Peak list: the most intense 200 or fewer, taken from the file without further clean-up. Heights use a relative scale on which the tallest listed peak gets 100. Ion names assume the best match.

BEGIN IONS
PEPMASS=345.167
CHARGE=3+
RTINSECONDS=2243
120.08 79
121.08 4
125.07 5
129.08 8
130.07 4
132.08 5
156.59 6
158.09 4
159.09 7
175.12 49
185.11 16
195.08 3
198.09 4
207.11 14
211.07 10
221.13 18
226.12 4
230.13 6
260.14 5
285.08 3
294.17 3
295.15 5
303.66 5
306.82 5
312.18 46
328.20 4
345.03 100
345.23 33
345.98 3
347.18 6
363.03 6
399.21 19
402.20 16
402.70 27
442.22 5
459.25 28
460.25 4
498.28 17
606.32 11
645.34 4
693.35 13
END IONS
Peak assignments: y1 = 175.12 | y2 = 312.18 | y2++ = 156.59 | y3 = 459.25 | y3++ = 230.13 | y4 = 606.32 | y4++ = 303.66 | y5 = 693.35 | y5++ = 347.18 | y7+++ = 306.82 | y1-NH3 = 158.09 | y2-H2O = 294.17 | y2-NH3 = 295.15 | y3-NH3 = 442.22 | y6-H2O++ = 402.20 | y6-NH3++ = 402.70 | b2-H2O = 195.08 | int. PQ = 226.12 | imm. F = 120.08 | imm. F isotope = 121.08 | y3 isotope = 460.25
Potential peptides:
- DPQSFFHR | 99%
Modifications: none
Monoisotopic mass: 1032.4777 Da
Taxon: Brucella abortus
Order not shown by the fragments: P2-Q3

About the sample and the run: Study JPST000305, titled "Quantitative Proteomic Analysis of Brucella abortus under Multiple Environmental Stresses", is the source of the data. The sample was obtained from Brucella abortus. Experimental condition: strain: 104-M; material: cells. The proteins were cleaved with trypsin. Measured on Q Exactive.